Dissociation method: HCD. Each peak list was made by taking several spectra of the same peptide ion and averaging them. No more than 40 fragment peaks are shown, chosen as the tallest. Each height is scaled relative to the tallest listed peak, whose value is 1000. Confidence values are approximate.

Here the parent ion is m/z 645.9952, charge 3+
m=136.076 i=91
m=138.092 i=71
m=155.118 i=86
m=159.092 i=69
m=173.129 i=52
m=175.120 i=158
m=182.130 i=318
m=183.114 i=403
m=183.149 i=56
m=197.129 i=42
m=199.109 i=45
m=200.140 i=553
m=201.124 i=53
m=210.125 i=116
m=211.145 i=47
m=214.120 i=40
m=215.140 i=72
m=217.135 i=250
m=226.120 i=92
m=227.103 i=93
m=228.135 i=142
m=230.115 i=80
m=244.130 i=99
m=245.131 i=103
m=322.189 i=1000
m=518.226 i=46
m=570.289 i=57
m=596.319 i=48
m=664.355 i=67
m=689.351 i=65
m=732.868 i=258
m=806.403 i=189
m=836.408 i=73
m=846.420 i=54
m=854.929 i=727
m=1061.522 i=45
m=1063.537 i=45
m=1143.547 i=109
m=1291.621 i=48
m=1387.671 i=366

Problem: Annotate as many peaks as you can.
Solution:
immonium W 159.09
y1 175.12
int VP 197.13
a2 200.14
b2-H2O 210.13
int PF-CO 217.14
b2 228.14
int PF 245.13
y2 322.19
int PFSGE 518.23
y14+++ 570.29
y9++ 596.32
y5 664.36
y11++ 689.35
y12++ 732.87
y13++ 806.40
y14-NH3++ 846.42
y14++ 854.93
y8-NH3 1061.52

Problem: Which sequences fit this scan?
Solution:
1) QVPFSGEIWIDRADFR, very high